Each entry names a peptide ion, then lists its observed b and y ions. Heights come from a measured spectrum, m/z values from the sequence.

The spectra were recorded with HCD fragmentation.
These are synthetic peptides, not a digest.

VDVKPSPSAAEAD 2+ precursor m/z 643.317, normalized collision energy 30
134.045 53% "y1",
205.082 100% "y2",
215.103 43% "b2",
314.171 19% "b3",
334.124 15% "y3",
405.162 9% "y4",
405.721 11% "b8^2+",
441.240 58% "b9^2+",
442.266 9% "b4",
476.759 83% "b10^2+",
541.280 36% "b11^2+",
576.798 8% "b12^2+",
626.351 19% "b6",
660.284 15% "y7",
810.436 30% "b8",
844.368 21% "y9",
881.473 83% "b9",
952.510 79% "b10",
972.463 13% "y10",
1071.532 8% "y11",
1081.552 55% "b11",
1186.559 11% "y12"

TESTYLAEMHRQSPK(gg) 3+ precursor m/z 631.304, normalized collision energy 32
231.098 68% "b2",
261.156 20% "y1",
318.130 8% "b3",
358.208 68% "y2",
433.733 7% "y6^2+",
445.241 8% "y3",
499.253 6% "y7^2+",
563.775 9% "y8^2+",
599.293 30% "y9^2+",
655.835 32% "y10^2+",
729.400 21% "y5",
737.367 34% "y11^2+",
787.891 26% "y12^2+",
831.407 100% "y13^2+",
866.459 35% "y6",
895.928 10% "y14^2+",
997.500 26% "y7",
1126.542 33% "y8",
1197.579 43% "y9",
1310.663 11% "y10"

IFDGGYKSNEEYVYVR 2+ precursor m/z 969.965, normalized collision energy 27
175.119 17% "y1",
437.251 33% "y3",
653.293 17% "b6",
699.382 17% "y5",
782.376 100% "y13^2+",
839.889 67% "y14^2+",
913.423 50% "y15^2+",
1071.510 33% "y8",
1158.543 100% "y9",
1286.638 50% "y10"

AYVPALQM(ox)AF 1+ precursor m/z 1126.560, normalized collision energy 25
235.108 2% "b2",
237.123 2% "y2",
334.176 3% "b3",
384.159 5% "y3",
431.229 1% "b4",
502.266 4% "b5",
512.217 12% "y4",
615.350 10% "b6",
625.301 8% "y5",
743.409 10% "b7",
793.391 100% "y7",
890.444 10% "b8",
892.460 10% "y8",
961.481 9% "b9"